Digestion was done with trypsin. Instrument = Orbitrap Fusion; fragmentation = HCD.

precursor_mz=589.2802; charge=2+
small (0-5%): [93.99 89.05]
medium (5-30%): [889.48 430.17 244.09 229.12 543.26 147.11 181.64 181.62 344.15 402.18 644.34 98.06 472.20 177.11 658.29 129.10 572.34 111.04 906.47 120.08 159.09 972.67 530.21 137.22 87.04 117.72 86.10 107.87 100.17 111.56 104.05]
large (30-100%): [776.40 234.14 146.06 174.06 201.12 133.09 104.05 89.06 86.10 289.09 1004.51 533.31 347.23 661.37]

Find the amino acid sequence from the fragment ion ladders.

Neutral precursor mass: 1176.546 Da, from m/z 589.2802 at charge 2+.

The y series goes from the C-terminus, and its starting value is water plus a proton (19.018):
y1 147.11: +128.09 = K
y2 234.14: +87.03 = S
y3 347.23: +113.09 = L/I
y4 533.31: +186.08 = W
y5 661.37: +128.06 = Q
y6 776.40: +115.03 = D
y7 889.48: +113.08 = L/I
y8 1004.51: +115.03 = D
Delta mass, final y ion to intact peptide (MH+): 173.04 = M with the terminal +42.01

Beginning at a proton (1.007), read the b ions from the N-terminus:
b1 174.06: +173.05 = M with the terminal +42.01
b2 289.09: +115.03 = D
b3 402.18: +113.09 = L/I

Match: [Acetyl]-MDLDQWISK, calculated mass 1176.549 Da. The steps do not tell L from I, so the letters chosen there are not shown by the ladders.

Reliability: 0.99
Annotation:
y6+: 776.40
y2+: 234.14
a1+: 146.06
b1+: 174.06
int(IS): 201.12
M immonium: 104.05
L/I immonium: 86.10
b2+: 289.09
y8+: 1004.51
y4+: 533.31
y3+: 347.23
y5+: 661.37
y7+: 889.48
int(DQW): 430.17
int(DQ): 244.09
int(DL): 229.12
int(LDQW): 543.26
y1+: 147.11
int(DLD): 344.15
b3+: 402.18
y5-NH3+: 644.34
int(DLDQ): 472.20
y1-H2O+: 129.10
W immonium: 159.09